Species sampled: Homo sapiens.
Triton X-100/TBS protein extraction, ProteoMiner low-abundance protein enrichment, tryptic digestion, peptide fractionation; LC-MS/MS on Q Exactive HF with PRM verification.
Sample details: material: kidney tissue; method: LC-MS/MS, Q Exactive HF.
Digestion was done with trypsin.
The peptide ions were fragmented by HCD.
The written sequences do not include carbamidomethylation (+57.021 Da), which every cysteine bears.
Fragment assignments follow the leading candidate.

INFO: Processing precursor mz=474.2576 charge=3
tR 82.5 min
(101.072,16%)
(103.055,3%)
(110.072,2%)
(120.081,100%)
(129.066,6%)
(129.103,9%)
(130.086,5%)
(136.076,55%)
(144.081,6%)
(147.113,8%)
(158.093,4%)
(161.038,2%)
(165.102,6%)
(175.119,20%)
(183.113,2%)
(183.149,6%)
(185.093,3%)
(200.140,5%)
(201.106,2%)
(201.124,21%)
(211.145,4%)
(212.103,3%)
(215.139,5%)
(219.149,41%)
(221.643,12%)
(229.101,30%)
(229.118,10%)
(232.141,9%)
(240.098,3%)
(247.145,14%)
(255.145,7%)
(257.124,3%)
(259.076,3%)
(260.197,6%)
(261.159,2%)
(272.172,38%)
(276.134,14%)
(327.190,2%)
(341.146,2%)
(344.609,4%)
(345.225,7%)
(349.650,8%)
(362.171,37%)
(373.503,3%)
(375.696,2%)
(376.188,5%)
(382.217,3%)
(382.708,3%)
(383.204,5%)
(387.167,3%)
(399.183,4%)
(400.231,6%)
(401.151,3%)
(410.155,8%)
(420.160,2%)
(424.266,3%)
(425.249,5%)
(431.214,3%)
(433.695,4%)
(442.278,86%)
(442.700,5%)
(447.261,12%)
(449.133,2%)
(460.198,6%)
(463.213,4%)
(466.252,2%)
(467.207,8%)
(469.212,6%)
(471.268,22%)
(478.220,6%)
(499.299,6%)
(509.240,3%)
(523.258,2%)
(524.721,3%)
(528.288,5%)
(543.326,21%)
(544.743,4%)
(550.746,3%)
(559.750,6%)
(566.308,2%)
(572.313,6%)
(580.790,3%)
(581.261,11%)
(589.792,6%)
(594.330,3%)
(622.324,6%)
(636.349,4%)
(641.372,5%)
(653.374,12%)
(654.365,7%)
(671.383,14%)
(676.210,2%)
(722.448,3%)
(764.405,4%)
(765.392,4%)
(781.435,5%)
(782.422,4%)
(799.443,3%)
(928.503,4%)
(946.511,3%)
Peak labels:
  175.12 y1
  232.14 y2
  345.23 y3
  442.28 y4
  221.64 y4++
  543.33 y5
  671.38 y6
  799.44 y7
  946.51 y8
  247.15 b2
  362.17 b3
  622.32 b5
  158.09 y1-NH3
  424.27 y4-H2O
  425.25 y4-NH3
  653.37 y6-H2O
  327.19 y6-H2O++
  781.44 y7-H2O
  782.42 y7-NH3
  928.50 y8-H2O
  219.15 a2
  594.33 a5
  183.15 internal-PL-CO
  201.12 internal-DI-CO
  211.15 internal-PL
  229.12 internal-DI
  257.12 internal-QQ
  261.16 internal-IF
  276.13 internal-FQ
  376.19 internal-DIF
  101.07 imm. Q
  120.08 imm. F
Match: FVDIFQQTPLGR (0.99)
Mods: none
Chemical formula: C66H101N17O18
Calculated mass: 1419.7510 Da
Mass error: -0.1 ppm
Explained intensity: 53%
Bond coverage: 10 of 11
Source protein: E3 ubiquitin-protein ligase RNF213 (RNF213, Q63HN8)
Protein's organism: Homo sapiens
Measured neutral mass: 1419.751 Da